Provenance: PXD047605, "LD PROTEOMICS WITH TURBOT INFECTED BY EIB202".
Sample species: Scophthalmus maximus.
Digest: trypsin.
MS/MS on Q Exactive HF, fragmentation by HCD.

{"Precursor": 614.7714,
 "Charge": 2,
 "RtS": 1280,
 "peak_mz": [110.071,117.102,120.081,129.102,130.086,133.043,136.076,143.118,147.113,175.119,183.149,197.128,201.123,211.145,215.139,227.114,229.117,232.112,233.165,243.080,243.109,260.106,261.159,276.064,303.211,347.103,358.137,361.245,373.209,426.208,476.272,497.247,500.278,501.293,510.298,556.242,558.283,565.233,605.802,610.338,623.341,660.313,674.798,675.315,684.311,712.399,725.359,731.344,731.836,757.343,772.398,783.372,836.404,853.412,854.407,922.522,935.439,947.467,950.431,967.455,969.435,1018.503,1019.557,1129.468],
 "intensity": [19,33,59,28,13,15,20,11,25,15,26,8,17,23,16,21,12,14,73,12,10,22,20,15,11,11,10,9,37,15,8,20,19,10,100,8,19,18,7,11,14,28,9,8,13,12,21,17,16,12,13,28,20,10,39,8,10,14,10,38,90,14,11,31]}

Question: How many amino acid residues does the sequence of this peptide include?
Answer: Residue count: 10.

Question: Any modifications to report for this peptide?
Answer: Yes (carbamidomethylation on C2 and carbamidomethylation on C5).

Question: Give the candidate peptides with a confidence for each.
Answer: VC[+57.0215]DAC[+57.0215]FDTIK
Est. probability: 99%

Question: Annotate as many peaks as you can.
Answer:
  147.113 y1+
  361.245 y3+
  476.272 y4+
  623.341 y5+
  783.372 y6+
  854.407 y7+
  969.435 y8+
  1129.468 y9+
  565.233 y9++
  260.106 b2+
  129.102 y1-H2O+
  130.086 y1-NH3+
  836.404 y7-H2O+
  232.112 a2+
  347.103 internal-C[+57.0215]DA
  120.081 imm F
  133.043 imm C(cam)

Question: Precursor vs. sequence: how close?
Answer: Theoretical m/z 614.7705; mass error +1.5 ppm.

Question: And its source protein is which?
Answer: WD repeat and FYVE domain containing 1 (wdfy1, A0A8D3BG56), residues 343 to 352; it is shared, with other genes numbering 2.

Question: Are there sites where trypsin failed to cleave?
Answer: Zero missed sites.

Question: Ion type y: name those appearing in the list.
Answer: y1, y3, y4, y5, y6, y7, y8 and y9.